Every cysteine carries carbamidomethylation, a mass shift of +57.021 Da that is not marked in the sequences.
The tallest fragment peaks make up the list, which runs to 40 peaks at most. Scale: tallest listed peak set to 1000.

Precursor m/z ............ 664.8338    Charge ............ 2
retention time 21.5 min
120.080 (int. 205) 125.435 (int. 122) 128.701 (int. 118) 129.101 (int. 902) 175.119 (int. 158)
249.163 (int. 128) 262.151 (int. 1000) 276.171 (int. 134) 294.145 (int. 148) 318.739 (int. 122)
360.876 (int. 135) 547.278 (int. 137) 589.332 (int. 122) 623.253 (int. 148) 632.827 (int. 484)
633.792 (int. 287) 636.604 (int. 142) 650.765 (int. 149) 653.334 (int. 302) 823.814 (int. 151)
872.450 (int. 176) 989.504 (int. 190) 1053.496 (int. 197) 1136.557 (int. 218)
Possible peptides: {"KFEAAEPVYM(ox)K": "99%"}
Molecular formula: C61H93N13O18S; Calculated mass: 1327.6482 Da; Precursor error: +3.6 ppm; Share of listed intensity explained: 43%; Protein match: Probable Hsp90 co-chaperone cdc37 (cdc-37, O02108); Protein positions: 241-251; Protein's organism: Caenorhabditis elegans
Interpreted peaks:
120.080 (int. 205)(imm. F) 125.435 (int. 122)(n/a) 128.701 (int. 118)(n/a) 129.101 (int. 902)(y(1)-H2O) 175.119 (int. 158)(n/a)
249.163 (int. 128)(n/a) 262.151 (int. 1000)(n/a) 276.171 (int. 134)(b(2)) 294.145 (int. 148)(y(2)) 318.739 (int. 122)(n/a)
360.876 (int. 135)(n/a) 547.278 (int. 137)(b(5)) 589.332 (int. 122)(y(5)-CH4SO) 623.253 (int. 148)(n/a) 632.827 (int. 484)(n/a)
633.792 (int. 287)(n/a) 636.604 (int. 142)(n/a) 650.765 (int. 149)(n/a) 653.334 (int. 302)(y(5)) 823.814 (int. 151)(n/a)
872.450 (int. 176)(b(8)) 989.504 (int. 190)(n/a) 1053.496 (int. 197)(y(9)) 1136.557 (int. 218)(y(10)-CH4SO)

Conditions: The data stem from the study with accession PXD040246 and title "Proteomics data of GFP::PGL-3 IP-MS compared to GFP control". Sample source (organism): Caenorhabditis elegans. Experimental condition: material: embryos; treatment: heat stress (26 °C); extract: GFP-Trap immunoprecipitation. The protein sample was treated with trypsin for digestion. The spectra come from Orbitrap Exploris 480, and fragmentation was by HCD.